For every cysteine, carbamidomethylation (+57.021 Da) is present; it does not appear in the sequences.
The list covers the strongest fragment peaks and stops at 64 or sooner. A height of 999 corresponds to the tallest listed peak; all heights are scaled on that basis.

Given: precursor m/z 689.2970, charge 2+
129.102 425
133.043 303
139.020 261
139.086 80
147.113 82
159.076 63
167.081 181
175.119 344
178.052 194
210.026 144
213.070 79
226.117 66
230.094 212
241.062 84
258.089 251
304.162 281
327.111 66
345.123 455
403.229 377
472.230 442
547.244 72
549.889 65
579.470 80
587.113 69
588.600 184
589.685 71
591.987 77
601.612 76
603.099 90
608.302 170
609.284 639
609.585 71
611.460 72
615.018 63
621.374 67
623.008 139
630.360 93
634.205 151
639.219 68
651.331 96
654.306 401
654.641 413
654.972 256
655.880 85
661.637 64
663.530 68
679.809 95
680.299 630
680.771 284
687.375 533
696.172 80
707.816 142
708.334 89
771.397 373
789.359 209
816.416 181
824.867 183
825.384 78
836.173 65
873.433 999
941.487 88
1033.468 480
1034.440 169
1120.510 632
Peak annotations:
* 175.119 = y1
* 304.162 = y2
* 403.229 = y3
* 630.360 = y5
* 687.375 = y6
* 816.416 = y7
* 873.433 = y8
* 1033.468 = y9
* 1120.510 = y10
* 609.284 = y11++
* 258.089 = b2
* 345.123 = b3
* 327.111 = b3-H2O
* 133.043 = a1
* 230.094 = a2
* 680.299 = prec-H2O++
First choice: CPSCGEGNIVER
Confidence in the match: 99%
Competing matches: none close
Mods: only the fixed ones
Mass error: -1.3 ppm
Protein match: DNA topoisomerase 1 (topA, P39814)
Position in protein: 619-630
Organism: Bacillus subtilis

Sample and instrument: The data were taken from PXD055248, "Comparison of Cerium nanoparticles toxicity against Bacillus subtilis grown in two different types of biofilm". Sample organism: Bacillus subtilis. Digestion: trypsin. Acquired on Q Exactive.